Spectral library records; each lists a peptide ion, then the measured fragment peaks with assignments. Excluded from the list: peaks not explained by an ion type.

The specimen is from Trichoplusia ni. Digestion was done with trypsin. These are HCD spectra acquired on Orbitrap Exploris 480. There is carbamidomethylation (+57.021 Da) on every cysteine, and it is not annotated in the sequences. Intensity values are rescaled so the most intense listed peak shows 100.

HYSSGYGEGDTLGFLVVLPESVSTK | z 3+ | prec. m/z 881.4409
120.081 [79] <F immonium>;
129.102 [11] <y1-18>;
130.086 [4] <y1-17>;
136.076 [12] <Y immonium>;
145.061 [4] <int SG>;
147.113 [7] <y1>;
171.113 [5] <int LG>;
177.102 [5] <int GF-28>;
183.149 [14] <int LP-28>;
185.164 [8] <int LV-28>;
205.097 [5] <int GF>;
211.144 [15] <int LP>;
213.160 [6] <int LV>;
227.102 [6] <int PE>;
296.124 [5] <int PES-18>;
301.129 [7] <b2>;
314.135 [6] <int PES>;
318.181 [6] <int LGF>;
335.193 [12] <y3>;
374.198 [7] <y7^2>;
434.261 [5] <y4>;
521.292 [11] <y5>;
568.718 [8] <b11-18^2>;
577.722 [11] <b11^2>;
578.224 [13] <b11^2 iso1>;
625.258 [10] <b12-18^2>;
634.269 [5] <b12^2>;
653.770 [6] <b13-18^2>;
654.272 [6] <b13-18^2 iso1>;
662.776 [15] <b13^2>;
695.278 [10] <b6>;
736.308 [6] <b14^2>;
736.810 [9] <b14^2 iso1>;
747.389 [100] <y7>;
752.298 [6] <b7>;
860.472 [41] <y8>;
959.541 [49] <y9>;
1053.387 [10] <b10>;
1058.609 [31] <y10>;
1136.424 [13] <b11-18>;
1154.436 [14] <b11>;
1155.439 [15] <b11 iso1>;
1171.691 [8] <y11>;
1172.695 [9] <y11 iso1>;
1267.524 [8] <b12>;
1306.537 [5] <b13-18>;
1324.545 [48] <b13>;
1375.789 [8] <y13>;
1471.612 [25] <b14>;
1472.615 [26] <b14 iso1>;
1584.702 [8] <b15>;
1585.697 [10] <b15 iso1>
Conf.: very strong, 99%

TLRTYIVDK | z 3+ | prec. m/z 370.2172
129.102 [43] <y1-18>;
130.086 [58] <y1-17>;
136.076 [44] <Y immonium>;
147.113 [73] <y1>;
187.108 [4] <int VD-28>;
187.144 [51] <a2>;
215.103 [6] <int VD>;
215.139 [4] <b2>;
236.647 [3] <b4^2>;
244.129 [18] <y2-18>;
245.113 [10] <y2-17>;
262.139 [100] <y2>;
265.118 [3] <int TY>;
343.199 [3] <y3-18>;
343.246 [4] <a3>;
361.208 [63] <y3>;
421.221 [6] <int RTY>;
444.291 [10] <a4>;
447.755 [27] <y7^2>;
454.278 [8] <b4-18>;
472.287 [17] <b4>;
474.291 [20] <y4>;
495.292 [4] <y8-18^2>;
504.298 [37] <y8^2>;
534.304 [24] <int LRTY>;
607.356 [34] <a5>;
617.341 [13] <b5-18>;
635.351 [61] <b5>
Conf.: very strong, 99%

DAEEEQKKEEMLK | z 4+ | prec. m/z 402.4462
129.102 [100] <y1-18>;
130.086 [50] <y1-17>;
147.113 [56] <y1>;
159.076 [76] <a2>;
169.061 [7] <b2-18>;
187.071 [10] <b2>;
260.197 [15] <y2>;
391.238 [7] <y3>;
453.260 [9] <y7^2>;
508.285 [8] <y8-18^2>;
508.781 [10] <y8-17^2>;
517.292 [8] <y8^2>;
572.805 [15] <y9-18^2>;
637.325 [13] <y10-18^2>;
646.330 [14] <y10^2>;
649.324 [9] <y5>;
710.858 [12] <y11^2>;
777.421 [9] <y6>
Conf.: very strong, 99%

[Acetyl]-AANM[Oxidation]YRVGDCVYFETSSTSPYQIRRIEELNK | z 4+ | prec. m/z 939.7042
120.081 [29] <F immonium>;
133.043 [13] <C(cam) immonium>;
136.076 [66] <Y immonium>;
185.092 [8] <b2>;
249.124 [6] <int FE-28>;
277.118 [8] <int FE>;
283.145 [15] <int YF-28>;
311.139 [9] <int YF>;
446.171 [17] <b4>;
518.729 [7] <b9^2>;
598.744 [8] <b10^2>;
765.333 [13] <b6>;
779.943 [6] <y12^2>;
823.457 [6] <y13^2>;
823.956 [10] <y13^2 iso1>;
864.400 [11] <b7>;
864.977 [7] <y14-18^2>;
873.978 [17] <y14^2>;
917.497 [31] <y15^2>;
921.420 [6] <b8>;
961.009 [51] <y16^2>;
1002.526 [7] <y17-18^2>;
1003.018 [11] <y17-17^2>;
1011.534 [94] <y17^2>;
1036.446 [21] <b9>;
1067.050 [23] <y18-18^2>;
1076.055 [100] <y18^2>;
1104.212 [6] <y27^3>;
1140.582 [7] <y19-18^2>;
1141.082 [11] <y19-17^2>;
1149.590 [92] <y19^2>;
1196.480 [29] <b10>;
1231.123 [67] <y20^2>;
1267.554 [7] <a11>;
1295.553 [51] <b11>;
1430.613 [7] <a12>;
1458.606 [24] <b12>
Conf.: very strong, 99%

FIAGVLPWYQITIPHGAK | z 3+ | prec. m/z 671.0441
120.081 [74] <F immonium>;
129.102 [8] <y1-18>;
130.086 [5] <y1-17>;
136.076 [20] <Y immonium>;
147.113 [4] <y1>;
157.097 [3] <int GV>;
159.092 [9] <W immonium>;
200.139 [5] <y2-18>;
228.134 [37] <int AGV>;
233.164 [100] <a2>;
235.120 [5] <int PH>;
255.146 [4] <y5^2>;
256.144 [15] <int PW-28>;
261.159 [24] <b2>;
275.172 [13] <y3>;
284.139 [27] <int PW>;
341.219 [9] <int IAGV>;
363.179 [5] <int PHGA>;
389.222 [5] <b4>;
412.228 [6] <y4>;
447.204 [10] <int PWY>;
460.293 [3] <a5>;
488.288 [7] <b5>;
509.283 [70] <y5>;
575.262 [10] <int PWYQ>;
622.368 [5] <y6>;
688.347 [7] <int PWYQI>;
705.883 [17] <y12^2>;
723.413 [29] <y7>;
762.421 [6] <y13^2>;
836.499 [22] <y8>;
947.530 [8] <y9-17>;
964.562 [18] <y9>;
1127.619 [24] <y10>;
1313.709 [6] <y11>;
1410.754 [28] <y12>
Conf.: very strong, 99%